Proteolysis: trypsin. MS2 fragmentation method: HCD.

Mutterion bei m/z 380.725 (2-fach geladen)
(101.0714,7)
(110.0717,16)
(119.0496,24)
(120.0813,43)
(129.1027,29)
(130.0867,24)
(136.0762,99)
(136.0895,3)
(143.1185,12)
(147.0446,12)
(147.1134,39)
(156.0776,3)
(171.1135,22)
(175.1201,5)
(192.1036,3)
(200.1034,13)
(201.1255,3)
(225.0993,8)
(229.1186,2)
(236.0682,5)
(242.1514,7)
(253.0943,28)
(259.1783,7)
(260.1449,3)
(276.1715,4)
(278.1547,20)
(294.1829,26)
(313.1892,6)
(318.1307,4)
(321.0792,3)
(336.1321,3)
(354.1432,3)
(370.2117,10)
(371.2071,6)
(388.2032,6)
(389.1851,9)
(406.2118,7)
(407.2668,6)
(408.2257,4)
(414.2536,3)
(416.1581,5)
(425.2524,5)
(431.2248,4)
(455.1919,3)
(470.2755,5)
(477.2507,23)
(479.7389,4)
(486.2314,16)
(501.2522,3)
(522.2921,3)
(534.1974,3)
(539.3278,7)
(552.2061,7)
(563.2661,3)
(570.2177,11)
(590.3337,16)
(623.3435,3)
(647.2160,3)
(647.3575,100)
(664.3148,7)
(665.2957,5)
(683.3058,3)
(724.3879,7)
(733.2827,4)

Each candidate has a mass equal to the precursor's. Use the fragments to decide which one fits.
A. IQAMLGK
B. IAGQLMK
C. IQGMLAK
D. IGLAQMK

The answer is D.

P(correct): 0.99
Peak labels:
147.11,y1
278.15,y2
406.21,y3
477.25,y4
590.33,y5
647.36,y6
171.11,b2
129.10,y1-H2O
130.09,y1-NH3
260.14,y2-H2O
388.20,y3-H2O
389.19,y3-NH3
143.12,a2
242.15,int. GLA
313.19,int. LAQ
370.21,int. GLAQ
101.07,immonium Q
Further peaks fit a co-eluting peptide: YDHTTDIFK [z=3] - y2 294.18, y3 407.27, b3 416.16, y4 522.29, y5 623.34, y6 724.39, b6 733.28